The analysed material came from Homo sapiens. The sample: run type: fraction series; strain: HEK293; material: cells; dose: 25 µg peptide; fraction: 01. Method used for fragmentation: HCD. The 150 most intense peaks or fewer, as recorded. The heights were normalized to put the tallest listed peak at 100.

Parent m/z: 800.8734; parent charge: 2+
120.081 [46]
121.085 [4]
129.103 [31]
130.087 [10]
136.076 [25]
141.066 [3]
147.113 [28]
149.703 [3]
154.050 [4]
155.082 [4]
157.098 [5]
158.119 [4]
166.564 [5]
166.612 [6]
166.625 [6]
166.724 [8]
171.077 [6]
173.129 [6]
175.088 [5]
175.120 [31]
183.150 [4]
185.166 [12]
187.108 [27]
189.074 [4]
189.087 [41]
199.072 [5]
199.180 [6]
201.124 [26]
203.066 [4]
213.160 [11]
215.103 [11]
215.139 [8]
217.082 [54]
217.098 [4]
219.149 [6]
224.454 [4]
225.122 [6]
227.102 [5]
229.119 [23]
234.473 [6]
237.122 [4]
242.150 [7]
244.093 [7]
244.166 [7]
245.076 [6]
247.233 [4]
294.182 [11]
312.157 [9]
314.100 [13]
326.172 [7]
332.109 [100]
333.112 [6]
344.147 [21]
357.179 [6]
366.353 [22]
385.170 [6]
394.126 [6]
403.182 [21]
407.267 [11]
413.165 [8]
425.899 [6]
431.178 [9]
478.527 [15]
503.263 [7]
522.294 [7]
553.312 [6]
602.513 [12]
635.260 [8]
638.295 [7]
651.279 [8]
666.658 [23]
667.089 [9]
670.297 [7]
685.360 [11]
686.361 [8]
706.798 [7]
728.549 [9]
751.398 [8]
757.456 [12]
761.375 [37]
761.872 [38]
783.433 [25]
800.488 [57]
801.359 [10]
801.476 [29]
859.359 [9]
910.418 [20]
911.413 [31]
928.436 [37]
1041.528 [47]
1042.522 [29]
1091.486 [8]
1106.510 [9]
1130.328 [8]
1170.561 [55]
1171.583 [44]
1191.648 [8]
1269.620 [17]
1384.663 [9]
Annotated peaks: 147.11 y1 +K, 294.18 y2 +F, 407.27 y3 +L, 522.29 y4 +D, 685.36 y5 +Y, 928.44 y7 +QD, 1041.53 y8 +I, 1170.56 y9 +E, 1384.66 y11 +DV, 217.08 b2 +SE, 332.11 b3 +D, 431.18 b4 +V, 129.10 y1-H2O, 130.09 y1-NH3, 911.41 y7-NH3, 199.07 b2-H2O, 314.10 b3-H2O, 413.17 b4-H2O, 189.09 a2, 403.18 a4, 187.11 int DV-CO, 201.12 int VE-CO, 215.10 int DV, 229.12 int VE, 242.15 int IQ, 244.09 int QD, 245.08 int ED, 344.15 int EDV, 357.18 int IQD, 394.13 int DYD, 120.08 immonium F, 136.08 immonium Y, 121.09 immonium F iso1, 333.11 b3 iso1, 686.36 y5 iso1, 1042.52 y8 iso1
Candidate: SEDVEIQDYDLFK - very strong, 99%
Molecular formula: C71H105N15O27; Matched intensity: 53%; Measured neutral mass: 1599.732 Da